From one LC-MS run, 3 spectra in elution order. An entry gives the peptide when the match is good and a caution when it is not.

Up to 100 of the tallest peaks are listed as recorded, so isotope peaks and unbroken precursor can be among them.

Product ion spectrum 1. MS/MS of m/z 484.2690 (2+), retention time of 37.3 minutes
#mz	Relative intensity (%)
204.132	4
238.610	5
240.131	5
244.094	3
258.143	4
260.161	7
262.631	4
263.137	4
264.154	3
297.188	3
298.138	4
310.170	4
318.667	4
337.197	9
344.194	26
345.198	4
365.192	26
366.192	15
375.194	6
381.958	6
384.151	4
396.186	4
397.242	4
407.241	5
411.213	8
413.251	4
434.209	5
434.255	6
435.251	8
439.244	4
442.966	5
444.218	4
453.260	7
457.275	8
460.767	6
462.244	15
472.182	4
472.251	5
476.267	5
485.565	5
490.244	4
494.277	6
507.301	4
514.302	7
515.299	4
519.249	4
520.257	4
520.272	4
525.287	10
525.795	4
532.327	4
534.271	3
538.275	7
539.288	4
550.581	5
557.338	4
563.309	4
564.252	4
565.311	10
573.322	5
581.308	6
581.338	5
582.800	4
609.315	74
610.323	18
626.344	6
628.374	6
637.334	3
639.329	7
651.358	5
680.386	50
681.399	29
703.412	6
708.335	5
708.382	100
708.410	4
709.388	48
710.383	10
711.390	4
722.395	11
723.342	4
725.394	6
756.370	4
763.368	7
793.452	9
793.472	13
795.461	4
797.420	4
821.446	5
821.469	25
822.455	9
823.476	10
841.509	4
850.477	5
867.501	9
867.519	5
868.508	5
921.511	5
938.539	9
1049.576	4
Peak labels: y2 260.161, a4 337.197, internal PFV 344.194, internal PFV M+1 345.198, b4 365.192, b5 462.244, b6 609.315, b6 M+1 610.323, a7 680.386, b7 708.382, b7 M+1 709.388, a8 793.472, y7 797.420, b8 821.469
Best candidate: AVGHPFVIQ
Estimated confidence: secure, 98%
Next best: none close
Molecular formula: C46H70N12O11
Theoretical neutral mass: 966.5287 Da
Bonds covered: 6 of 8
Specificity: one end was not made by the enzyme
Order not fixed by the main ion series: A1-V2, G3-H4

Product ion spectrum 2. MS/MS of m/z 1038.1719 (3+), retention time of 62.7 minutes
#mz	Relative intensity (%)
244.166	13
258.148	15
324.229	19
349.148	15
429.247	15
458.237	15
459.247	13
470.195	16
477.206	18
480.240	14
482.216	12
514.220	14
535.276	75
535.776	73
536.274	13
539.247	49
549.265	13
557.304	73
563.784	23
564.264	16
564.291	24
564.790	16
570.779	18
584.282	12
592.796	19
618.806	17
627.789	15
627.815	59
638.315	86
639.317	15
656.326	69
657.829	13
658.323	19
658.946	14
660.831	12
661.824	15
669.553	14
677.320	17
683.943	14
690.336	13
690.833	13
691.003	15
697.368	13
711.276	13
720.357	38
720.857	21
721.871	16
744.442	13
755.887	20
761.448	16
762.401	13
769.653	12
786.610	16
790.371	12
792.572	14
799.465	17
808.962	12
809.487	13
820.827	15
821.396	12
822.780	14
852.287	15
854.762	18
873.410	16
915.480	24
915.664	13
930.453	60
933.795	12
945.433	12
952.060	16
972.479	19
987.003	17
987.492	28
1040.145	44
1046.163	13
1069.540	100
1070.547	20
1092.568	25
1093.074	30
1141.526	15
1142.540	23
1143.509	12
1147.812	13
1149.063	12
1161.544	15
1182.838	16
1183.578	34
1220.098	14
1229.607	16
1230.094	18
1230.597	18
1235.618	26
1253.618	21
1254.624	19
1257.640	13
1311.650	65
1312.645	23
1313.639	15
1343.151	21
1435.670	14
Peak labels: y2 244.166, internal PII 324.229, internal YQG 349.148, y4 429.247, y10++ 458.237, y12++ 535.276, y12++ M+1 535.776, y12++ M+2 536.274, b4-H2O 539.247, y6 557.304, y13++ 563.784, y13++ M+1 564.291, y13++ M+2 564.790, y15++ 627.815, b5-H2O 638.315, b5-H2O M+1 639.317, b5 656.326, y17++ 720.357, y17++ M+1 720.857, y10 915.480, y21++ 930.453, y11 972.479, y22++ 987.003, y12 1069.540, y12 M+1 1070.547, y14 1183.578, y26-H2O++ 1220.098, b10-H2O 1235.618, b10 1253.618, b10 M+1 1254.624, y16 1311.650, y16 M+1 1312.645, y16 M+2 1313.639
Best candidate: [+57.0215]-ELEQVC[+57.0215]NPIISGLYQGAGGPGPGGFGAQGPK
Estimated confidence: uncertain, 55%
Next best: ELE[+57.0215]QVC[+57.0215]NPIISGLYQGAGGPGPGGFGAQGPK, outside chance, 10%; E[+57.0215]LEQVC[+57.0215]NPIISGLYQGAGGPGPGGFGAQGPK, outside chance, 10%; other, outside chance, 25%

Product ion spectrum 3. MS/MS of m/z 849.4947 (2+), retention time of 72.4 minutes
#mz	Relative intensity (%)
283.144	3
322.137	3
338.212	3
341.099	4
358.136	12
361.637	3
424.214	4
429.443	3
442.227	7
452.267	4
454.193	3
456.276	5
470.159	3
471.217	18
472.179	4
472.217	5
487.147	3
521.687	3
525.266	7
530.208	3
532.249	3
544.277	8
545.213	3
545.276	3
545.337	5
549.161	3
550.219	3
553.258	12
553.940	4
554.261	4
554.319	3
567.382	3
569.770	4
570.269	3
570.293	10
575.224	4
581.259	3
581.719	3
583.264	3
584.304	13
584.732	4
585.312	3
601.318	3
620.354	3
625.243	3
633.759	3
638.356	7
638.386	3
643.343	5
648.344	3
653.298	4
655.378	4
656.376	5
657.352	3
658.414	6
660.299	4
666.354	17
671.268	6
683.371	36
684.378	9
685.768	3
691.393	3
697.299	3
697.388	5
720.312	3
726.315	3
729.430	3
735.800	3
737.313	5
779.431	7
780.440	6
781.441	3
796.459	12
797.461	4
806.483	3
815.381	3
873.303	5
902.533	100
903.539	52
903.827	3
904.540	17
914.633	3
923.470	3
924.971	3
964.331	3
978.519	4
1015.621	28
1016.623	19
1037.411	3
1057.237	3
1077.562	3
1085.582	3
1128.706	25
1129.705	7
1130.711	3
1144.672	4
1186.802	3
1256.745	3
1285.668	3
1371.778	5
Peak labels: internal NDQ 358.136, b4-H2O 424.214, b4 442.227, internal NDQL 471.217, internal NDQL M+1 472.217, internal PFIDA 544.277, internal PFIDA M+1 545.276, y5 545.337, b5-NH3 553.258, b5-NH3 M+1 554.261, b5 570.293, internal PFIDAV 643.343, a6 655.378, y6 658.414, b6-NH3 666.354, b6 683.371, b6 M+1 684.378, b7-NH3 779.431, b7-NH3 M+1 780.440, b7-NH3 M+2 781.441, b7 796.459, b7 M+1 797.461, y8 902.533, y8 M+1 903.539, y8 M+2 904.540, y9 1015.621, y9 M+1 1016.623, y10 1128.706, y10 M+1 1129.705, y10 M+2 1130.711, y11 1256.745, y12 1371.778
Best candidate: LVNDQLIPFIDAVLK
Estimated confidence: secure, 99%
Next best: none close
Molecular formula: C80H132N18O22
Theoretical neutral mass: 1696.9764 Da
Bonds covered: 7 of 14
Specificity: one end was not made by the enzyme
Order not fixed by the main ion series: L1-N3, P8-F9, D11-K15

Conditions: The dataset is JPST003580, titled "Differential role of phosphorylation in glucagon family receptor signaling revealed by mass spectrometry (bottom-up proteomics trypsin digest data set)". Material from Homo sapiens was analysed. FreeStyle 293-F lysates; anti-FLAG (or streptavidin) enrichment on AssayMap Bravo; reduction, alkylation, trypsin/Lys-C digest; nanoElute C18 80 min gradient on timsTOF Pro, DDA-PASEF and DIA-PASEF; Mascot search and Skyline quantification. The sample: strain: FreeStyle 293-F; material: cells; treatment: glucagon (1-29); dose: 1 µM; time: 10 min. Digestion enzyme: trypsin.